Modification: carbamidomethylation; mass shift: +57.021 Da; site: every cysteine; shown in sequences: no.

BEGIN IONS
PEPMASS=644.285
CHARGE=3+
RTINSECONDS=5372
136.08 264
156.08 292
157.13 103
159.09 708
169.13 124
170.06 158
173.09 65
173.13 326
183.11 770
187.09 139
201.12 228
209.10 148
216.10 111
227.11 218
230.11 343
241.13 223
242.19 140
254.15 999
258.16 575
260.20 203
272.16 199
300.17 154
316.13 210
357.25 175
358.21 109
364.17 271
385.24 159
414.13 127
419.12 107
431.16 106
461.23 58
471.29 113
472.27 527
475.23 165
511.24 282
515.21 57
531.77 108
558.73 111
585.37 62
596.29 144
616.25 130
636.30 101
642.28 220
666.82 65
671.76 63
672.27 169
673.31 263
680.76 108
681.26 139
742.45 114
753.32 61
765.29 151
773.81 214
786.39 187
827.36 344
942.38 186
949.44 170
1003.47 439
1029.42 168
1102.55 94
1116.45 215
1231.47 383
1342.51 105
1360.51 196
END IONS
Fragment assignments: [(156.08, "y1+"), (159.09, "imm. W"), (173.09, "internal-TA"), (173.13, "a2+"), (183.11, "b2-H2O+"), (201.12, "b2+"), (209.10, "y2-H2O+"), (227.11, "y2+"), (254.15, "b3-H2O+"), (272.16, "b3+"), (300.17, "internal-LW"), (316.13, "internal-WE"), (357.25, "a4+"), (364.17, "y3+"), (385.24, "b4+"), (431.16, "internal-WED"), (511.24, "y4+"), (515.21, "y9++"), (558.73, "y10++"), (616.25, "y11++"), (642.28, "y5+"), (671.76, "y12-H2O++"), (680.76, "y12++"), (681.26, "y12++ iso1"), (753.32, "y6-NH3+"), (765.29, "y13-NH3++"), (773.81, "y13++"), (827.36, "y7+"), (942.38, "y8+"), (1029.42, "y9+"), (1116.45, "y10+"), (1231.47, "y11+"), (1342.51, "y12-H2O+"), (1360.51, "y12+")]
Sequences that fit:
  VTALWEDSSN(+0.98)GQMFHAH, probability 0.99
Chemical formula: C84H119N23O28S
Monoisotopic mass: 1929.8316 Da
Explained intensity: 60%
Bonds covered: 14 of 16
Neutral mass: 1929.833 Da
Order taken from the database: V1-T2, G11-Q12

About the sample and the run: Origin (species): Homo sapiens. Sample details: strain: K562; treatment: none (nuclear proteome); extract: nuclear extract, FASP digest; method: label-free, SAX fractionation; fraction: SAX pH 4. Method used for fragmentation: HCD.